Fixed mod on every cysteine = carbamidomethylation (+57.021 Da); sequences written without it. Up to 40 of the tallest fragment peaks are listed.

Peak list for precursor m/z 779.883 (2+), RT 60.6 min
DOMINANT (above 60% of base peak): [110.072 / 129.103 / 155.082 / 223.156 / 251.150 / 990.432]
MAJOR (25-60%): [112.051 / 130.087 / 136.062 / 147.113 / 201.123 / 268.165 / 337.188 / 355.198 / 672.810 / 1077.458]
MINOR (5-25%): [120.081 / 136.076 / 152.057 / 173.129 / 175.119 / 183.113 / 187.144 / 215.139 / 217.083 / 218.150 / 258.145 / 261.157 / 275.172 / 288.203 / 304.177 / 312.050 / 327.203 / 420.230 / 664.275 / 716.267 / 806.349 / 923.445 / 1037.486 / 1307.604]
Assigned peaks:
ion	m/z
y(1)	147.11
y(2)	275.17
y(6)	664.28
y(8)	806.35
y(10)	990.43
y(11)	1077.46
y(14)^2	672.81
b(2)	215.14
y(1)-18	129.10
y(1)-17	130.09
y(2)-17	258.15
a(2)	187.14
internal PGL	268.17
internal PGLS	355.20
Peptide call: LTPGLSPSAAGCGDQK - 90%
Elemental formula: C64H107N19O24S
Monoisotopic mass: 1557.7457 Da
Matched intensity: 41%
Cleavages seen: 7 of 15
Precursor neutral mass: 1557.751 Da
Residues the ladder does not order: L1-T2, P3-L5, P7-S8, G11-D14

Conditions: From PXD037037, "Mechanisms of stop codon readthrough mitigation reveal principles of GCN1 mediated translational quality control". The study covers Caenorhabditis elegans and Homo sapiens. For digestion, trypsin was used. Spectra were recorded on Q Exactive HF using HCD fragmentation.